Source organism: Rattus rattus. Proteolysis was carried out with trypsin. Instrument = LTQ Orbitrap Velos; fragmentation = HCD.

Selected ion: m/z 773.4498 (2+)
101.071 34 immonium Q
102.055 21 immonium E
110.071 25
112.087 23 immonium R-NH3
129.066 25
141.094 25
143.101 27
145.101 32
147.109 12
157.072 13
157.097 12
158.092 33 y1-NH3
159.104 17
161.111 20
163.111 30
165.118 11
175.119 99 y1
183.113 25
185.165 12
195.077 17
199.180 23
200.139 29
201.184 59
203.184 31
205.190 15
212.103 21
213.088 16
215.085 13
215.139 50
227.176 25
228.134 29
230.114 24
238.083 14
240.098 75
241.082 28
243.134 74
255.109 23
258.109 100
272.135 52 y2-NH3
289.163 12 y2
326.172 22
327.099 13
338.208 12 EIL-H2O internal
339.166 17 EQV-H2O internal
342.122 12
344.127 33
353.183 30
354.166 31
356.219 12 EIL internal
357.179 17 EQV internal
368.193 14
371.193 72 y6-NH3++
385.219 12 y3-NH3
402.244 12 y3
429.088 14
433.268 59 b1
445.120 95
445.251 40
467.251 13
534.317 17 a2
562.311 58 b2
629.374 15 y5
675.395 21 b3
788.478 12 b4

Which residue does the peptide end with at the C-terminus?
Arginine, R.

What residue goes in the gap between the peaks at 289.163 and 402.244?
They sit 113.081 apart, and that matches leucine or isoleucine (L/I) (residue mass 113.084).

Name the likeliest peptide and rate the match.
[iTRAQ8plex]-QEILEQVLNR - 99%